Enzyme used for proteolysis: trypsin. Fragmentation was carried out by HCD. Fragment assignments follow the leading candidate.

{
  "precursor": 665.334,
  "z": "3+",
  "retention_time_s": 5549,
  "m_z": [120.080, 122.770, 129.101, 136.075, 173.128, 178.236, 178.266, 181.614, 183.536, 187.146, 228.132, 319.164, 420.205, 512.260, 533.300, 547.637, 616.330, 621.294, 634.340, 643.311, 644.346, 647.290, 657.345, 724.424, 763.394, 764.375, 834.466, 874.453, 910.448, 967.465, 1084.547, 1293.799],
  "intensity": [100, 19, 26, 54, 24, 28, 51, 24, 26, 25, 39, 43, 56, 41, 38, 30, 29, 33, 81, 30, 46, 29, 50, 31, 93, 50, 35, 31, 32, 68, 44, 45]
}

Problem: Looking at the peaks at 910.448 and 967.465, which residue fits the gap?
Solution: Delta = 57.017; match: glycine (G) (residue mass 57.021).

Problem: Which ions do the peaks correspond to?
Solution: imm F 120.08; y1-H2O 129.10; b2 228.13; y3 319.16; y4 420.21; b4 512.26; y5 533.30; y6-H2O 616.33; y6 634.34; b6 724.42; y7 763.39; y8 910.45; y9 967.47; b10 1084.55

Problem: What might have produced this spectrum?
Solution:
* VQFHVLSDTGFETLTGDK - almost certain